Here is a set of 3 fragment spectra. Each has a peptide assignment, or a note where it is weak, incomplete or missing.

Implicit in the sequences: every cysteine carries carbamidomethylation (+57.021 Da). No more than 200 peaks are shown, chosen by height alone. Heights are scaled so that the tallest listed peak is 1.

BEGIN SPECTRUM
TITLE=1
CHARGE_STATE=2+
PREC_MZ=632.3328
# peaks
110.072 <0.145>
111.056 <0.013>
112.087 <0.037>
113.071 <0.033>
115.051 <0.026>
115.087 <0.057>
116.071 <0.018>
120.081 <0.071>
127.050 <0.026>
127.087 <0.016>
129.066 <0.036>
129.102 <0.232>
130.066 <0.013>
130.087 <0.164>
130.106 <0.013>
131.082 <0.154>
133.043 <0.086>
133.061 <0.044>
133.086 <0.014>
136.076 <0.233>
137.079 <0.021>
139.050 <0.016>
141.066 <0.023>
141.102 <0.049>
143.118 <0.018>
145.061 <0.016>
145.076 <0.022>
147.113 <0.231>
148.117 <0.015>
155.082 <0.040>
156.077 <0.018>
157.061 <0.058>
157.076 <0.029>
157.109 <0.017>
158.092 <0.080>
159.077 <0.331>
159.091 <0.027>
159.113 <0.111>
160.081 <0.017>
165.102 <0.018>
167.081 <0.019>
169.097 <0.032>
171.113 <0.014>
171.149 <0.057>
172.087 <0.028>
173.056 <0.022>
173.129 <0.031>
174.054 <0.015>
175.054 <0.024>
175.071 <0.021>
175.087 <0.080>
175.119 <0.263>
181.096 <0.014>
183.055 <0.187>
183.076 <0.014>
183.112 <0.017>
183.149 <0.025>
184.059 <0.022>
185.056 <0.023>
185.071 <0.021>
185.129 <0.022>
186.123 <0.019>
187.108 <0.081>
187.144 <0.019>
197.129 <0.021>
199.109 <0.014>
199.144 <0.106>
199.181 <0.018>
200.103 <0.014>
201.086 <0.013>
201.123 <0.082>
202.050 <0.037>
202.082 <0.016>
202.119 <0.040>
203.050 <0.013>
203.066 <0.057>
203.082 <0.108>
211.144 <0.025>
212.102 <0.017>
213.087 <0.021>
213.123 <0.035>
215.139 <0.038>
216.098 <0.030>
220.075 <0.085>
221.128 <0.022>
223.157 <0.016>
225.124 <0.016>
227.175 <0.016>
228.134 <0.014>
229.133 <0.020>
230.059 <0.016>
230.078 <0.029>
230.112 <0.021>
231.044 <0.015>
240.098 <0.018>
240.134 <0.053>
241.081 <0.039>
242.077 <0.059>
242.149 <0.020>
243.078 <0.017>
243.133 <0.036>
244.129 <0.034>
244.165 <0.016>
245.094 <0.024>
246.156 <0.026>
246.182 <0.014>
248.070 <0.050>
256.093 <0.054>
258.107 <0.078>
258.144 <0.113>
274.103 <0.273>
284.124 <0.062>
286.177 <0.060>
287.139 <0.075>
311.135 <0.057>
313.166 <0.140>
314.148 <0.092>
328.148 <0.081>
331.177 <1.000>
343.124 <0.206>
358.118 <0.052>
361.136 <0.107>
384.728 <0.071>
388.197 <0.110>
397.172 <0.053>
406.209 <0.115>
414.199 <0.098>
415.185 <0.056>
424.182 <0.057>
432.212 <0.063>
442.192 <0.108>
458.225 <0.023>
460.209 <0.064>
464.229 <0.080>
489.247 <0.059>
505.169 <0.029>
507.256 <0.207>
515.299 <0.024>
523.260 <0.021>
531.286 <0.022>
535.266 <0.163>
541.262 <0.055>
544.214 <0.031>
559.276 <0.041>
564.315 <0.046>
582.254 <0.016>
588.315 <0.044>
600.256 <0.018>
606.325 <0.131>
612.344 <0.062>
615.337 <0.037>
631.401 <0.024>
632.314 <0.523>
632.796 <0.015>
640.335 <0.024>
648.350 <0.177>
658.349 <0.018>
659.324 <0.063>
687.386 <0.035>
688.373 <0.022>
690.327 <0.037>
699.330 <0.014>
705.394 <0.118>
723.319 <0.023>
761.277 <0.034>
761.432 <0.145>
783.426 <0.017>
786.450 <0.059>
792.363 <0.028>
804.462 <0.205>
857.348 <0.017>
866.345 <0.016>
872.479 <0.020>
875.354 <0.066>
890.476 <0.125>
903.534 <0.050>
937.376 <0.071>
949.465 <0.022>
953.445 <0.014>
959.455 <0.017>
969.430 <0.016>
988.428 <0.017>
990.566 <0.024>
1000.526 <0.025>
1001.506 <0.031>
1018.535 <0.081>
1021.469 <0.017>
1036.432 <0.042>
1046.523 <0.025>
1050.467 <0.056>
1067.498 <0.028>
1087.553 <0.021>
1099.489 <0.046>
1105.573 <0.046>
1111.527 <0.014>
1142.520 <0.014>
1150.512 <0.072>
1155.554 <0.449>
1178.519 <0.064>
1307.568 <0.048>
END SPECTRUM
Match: TGDSVVVVTGW[+15.9949]K, 75%; or anything else, 25%
Peak assignments: 147.11 y1, 406.21 y3, 507.26 y4, 606.33 y5, 705.39 y6, 804.46 y7, 903.53 y8, 990.57 y9, 159.08 b2, 274.10 b3, 361.14 b4, 460.21 b5, 559.28 b6, 129.10 y1-H2O, 130.09 y1-NH3, 331.18 y2-H2O, 388.20 y3-H2O, 489.25 y4-H2O, 588.32 y5-H2O, 687.39 y6-H2O, 688.37 y6-NH3, 786.45 y7-H2O, 141.07 b2-H2O, 256.09 b3-H2O, 343.12 b4-H2O, 442.19 b5-H2O, 541.26 b6-H2O, 640.34 b7-H2O, 131.08 a2, 432.21 a5, 240.13 internal VTG-H2O, 258.14 internal VTG, 286.18 internal SVV, 159.09 immonium W, 130.11 y1-H2O iso1, 148.12 y1 iso1, 160.08 b2 iso1

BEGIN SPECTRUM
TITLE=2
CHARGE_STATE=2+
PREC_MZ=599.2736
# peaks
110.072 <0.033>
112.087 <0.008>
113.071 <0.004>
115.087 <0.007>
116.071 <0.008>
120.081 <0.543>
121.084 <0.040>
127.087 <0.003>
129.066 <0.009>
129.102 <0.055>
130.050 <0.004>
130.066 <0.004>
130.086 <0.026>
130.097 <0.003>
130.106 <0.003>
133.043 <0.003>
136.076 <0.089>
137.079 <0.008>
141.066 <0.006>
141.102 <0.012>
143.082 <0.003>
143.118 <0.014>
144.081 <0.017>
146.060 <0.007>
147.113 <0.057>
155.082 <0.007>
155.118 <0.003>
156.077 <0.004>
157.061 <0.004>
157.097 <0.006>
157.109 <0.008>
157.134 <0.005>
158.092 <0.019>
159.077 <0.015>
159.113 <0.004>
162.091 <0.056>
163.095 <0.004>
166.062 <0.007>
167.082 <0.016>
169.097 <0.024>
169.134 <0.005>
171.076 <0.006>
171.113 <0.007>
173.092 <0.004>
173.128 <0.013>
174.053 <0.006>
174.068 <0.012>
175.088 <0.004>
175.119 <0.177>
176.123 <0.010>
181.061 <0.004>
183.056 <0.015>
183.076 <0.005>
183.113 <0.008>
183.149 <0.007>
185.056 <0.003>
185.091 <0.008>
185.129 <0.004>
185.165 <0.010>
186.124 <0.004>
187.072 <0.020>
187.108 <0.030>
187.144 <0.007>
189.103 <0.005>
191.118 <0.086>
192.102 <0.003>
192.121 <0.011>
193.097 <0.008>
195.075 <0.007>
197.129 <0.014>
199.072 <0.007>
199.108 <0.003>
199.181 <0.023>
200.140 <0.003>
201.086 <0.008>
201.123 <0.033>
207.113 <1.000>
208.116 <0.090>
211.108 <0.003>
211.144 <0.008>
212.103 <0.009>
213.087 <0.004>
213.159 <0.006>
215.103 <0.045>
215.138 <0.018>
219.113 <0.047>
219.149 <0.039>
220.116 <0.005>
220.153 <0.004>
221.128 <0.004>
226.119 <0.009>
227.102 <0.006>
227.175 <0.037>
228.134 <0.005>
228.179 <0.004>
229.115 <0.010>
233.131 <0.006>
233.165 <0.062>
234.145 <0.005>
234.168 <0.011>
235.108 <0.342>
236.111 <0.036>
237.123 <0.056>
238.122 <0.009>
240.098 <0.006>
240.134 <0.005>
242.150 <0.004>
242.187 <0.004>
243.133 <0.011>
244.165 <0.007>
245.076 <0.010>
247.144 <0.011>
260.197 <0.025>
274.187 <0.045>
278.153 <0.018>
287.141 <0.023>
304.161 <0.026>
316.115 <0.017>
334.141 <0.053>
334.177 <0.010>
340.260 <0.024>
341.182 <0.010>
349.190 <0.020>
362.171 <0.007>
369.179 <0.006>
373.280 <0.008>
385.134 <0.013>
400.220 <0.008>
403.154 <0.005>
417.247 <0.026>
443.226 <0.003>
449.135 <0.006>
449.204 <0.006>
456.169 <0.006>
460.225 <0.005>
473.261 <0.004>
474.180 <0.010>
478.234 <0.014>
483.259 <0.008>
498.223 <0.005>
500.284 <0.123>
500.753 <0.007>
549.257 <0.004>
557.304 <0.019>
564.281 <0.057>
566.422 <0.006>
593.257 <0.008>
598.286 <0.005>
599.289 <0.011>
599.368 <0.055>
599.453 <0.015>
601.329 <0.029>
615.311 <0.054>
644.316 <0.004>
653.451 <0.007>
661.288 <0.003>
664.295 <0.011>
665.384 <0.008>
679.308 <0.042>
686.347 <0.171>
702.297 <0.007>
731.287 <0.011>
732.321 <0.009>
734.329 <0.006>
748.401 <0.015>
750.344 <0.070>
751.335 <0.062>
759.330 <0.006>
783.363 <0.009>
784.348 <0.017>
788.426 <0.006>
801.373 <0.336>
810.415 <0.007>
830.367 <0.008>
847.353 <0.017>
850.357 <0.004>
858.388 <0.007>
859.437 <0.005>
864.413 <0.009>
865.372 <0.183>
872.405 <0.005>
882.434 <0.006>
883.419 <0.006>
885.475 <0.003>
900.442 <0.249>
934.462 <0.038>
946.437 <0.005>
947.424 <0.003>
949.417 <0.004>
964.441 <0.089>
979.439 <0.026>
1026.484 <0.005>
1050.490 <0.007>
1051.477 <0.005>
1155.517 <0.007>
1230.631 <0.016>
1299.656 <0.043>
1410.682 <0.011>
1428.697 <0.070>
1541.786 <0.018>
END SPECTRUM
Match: FADLSADEAMK, 90%
Chemical formula: C51H80N12O19S
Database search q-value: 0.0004
Organism: Spodoptera frugiperda
Peak assignments: 147.11 y1, 278.15 y2, 349.19 y3, 478.23 y4, 593.26 y5, 664.30 y6, 751.34 y7, 864.41 y8, 979.44 y9, 1050.49 y10, 219.11 b2, 334.14 b3, 129.10 y1-H2O, 130.09 y1-NH3, 460.23 y4-H2O, 191.12 a2, 120.08 immonium F, 121.08 immonium F iso1, 192.12 a2 iso1, 220.12 b2 iso1

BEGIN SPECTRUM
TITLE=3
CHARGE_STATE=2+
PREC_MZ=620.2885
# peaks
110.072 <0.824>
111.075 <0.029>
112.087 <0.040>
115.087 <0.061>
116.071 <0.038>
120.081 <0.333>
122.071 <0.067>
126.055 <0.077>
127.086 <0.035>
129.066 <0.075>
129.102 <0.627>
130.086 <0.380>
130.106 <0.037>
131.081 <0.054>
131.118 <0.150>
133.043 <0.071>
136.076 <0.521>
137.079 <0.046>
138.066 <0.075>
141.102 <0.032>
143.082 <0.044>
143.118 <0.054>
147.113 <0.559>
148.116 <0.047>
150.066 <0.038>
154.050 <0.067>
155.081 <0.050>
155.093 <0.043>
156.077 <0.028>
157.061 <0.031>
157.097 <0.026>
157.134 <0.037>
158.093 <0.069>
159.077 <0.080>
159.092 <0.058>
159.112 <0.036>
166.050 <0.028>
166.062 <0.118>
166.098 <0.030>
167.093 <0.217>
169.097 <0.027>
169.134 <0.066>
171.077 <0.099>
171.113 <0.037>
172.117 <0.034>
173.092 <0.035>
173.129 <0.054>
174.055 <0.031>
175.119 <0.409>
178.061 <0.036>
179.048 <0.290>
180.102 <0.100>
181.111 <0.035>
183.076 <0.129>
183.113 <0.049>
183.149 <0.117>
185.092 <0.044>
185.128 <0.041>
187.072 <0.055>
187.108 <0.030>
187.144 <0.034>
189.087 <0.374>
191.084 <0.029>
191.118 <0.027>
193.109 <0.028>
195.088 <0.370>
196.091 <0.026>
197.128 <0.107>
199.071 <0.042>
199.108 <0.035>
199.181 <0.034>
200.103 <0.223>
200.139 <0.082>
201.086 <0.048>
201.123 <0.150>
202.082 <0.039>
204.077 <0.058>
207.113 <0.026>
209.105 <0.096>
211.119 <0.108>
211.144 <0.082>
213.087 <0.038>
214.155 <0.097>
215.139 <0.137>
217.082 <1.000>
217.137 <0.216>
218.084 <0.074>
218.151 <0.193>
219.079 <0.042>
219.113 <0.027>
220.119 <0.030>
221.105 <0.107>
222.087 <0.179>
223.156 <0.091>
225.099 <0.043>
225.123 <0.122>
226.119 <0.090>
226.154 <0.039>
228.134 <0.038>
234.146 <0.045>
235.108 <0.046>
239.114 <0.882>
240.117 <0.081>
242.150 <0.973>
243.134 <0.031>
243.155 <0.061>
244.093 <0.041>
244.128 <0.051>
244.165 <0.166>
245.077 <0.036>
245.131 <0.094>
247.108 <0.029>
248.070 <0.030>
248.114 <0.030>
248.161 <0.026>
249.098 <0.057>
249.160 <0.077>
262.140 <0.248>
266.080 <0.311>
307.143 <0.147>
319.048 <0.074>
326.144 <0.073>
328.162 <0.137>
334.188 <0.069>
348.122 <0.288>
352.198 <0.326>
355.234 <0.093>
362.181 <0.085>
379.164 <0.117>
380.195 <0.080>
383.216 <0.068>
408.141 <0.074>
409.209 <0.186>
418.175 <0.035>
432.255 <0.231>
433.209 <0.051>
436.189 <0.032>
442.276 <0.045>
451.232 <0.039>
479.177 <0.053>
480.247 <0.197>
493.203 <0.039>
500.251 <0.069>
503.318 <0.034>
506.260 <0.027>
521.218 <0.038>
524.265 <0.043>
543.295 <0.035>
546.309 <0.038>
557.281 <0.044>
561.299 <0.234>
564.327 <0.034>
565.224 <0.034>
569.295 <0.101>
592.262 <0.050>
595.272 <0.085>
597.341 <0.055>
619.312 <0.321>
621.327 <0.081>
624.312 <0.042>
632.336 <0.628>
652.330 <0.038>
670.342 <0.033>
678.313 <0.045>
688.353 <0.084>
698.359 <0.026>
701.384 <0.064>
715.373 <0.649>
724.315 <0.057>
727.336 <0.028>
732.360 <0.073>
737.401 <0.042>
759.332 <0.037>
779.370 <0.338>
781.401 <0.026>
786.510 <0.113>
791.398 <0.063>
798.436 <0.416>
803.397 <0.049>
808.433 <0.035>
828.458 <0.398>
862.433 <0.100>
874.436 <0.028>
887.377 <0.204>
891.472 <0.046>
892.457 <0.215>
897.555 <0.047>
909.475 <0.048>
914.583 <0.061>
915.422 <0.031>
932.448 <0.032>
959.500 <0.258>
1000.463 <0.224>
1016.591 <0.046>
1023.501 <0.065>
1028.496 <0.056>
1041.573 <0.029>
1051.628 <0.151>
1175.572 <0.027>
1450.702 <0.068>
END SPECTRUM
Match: THLYEDAFDK at M+1, 99%
Chemical formula: C56H79N13O19
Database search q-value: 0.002
Peak assignments: 147.11 y1, 262.14 y2, 409.21 y3, 480.25 y4, 595.27 y5, 724.32 y6, 887.38 y7, 1000.46 y8, 239.11 b2, 352.20 b3, 759.33 b6, 129.10 y1-H2O, 130.09 y1-NH3, 244.13 y2-H2O, 221.11 b2-H2O, 334.19 b3-H2O, 211.12 a2, 408.14 internal YED, 479.18 internal YEDA, 110.07 immonium H, 120.08 immonium F, 136.08 immonium Y, 111.08 immonium H iso1, 130.11 y1-H2O iso1, 137.08 immonium Y iso1, 148.12 y1 iso1, 240.12 b2 iso1

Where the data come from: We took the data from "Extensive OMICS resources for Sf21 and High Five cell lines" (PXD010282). The study's record names Spodoptera frugiperda and Trichoplusia ni. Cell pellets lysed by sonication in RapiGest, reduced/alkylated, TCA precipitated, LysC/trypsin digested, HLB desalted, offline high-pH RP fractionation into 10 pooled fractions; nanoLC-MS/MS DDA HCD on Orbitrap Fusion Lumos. The proteins underwent trypsin digestion. These are deconvoluted peaks, so an ion of higher charge, the precursor included, can appear at its 1+ m/z.